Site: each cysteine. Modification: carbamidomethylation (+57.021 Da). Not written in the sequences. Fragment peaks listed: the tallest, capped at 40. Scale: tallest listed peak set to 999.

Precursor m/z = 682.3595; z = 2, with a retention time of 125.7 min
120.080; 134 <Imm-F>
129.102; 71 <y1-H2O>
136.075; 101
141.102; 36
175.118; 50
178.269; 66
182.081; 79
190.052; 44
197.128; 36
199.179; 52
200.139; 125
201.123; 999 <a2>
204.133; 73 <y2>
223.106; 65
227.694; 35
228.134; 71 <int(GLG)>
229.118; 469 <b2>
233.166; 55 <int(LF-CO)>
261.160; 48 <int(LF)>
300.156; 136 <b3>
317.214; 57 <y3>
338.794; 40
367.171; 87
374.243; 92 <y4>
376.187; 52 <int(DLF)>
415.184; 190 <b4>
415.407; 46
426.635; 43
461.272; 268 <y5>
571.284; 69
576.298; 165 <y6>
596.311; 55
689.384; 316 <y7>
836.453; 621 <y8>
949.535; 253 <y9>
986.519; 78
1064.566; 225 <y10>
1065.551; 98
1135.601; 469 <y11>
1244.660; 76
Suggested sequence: DIADLFLDSGLGK
Assignment confidence: 0.99
Chemical formula: C61H98N14O21 | Calculated mass: 1362.7031 Da | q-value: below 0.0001 | Precursor neutral mass: 1362.704 Da

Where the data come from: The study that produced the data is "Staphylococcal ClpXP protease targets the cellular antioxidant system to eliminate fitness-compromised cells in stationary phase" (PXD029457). The analysed material came from Staphylococcus aureus. The proteins were cleaved with trypsin. Instrument of acquisition: Orbitrap Fusion Lumos.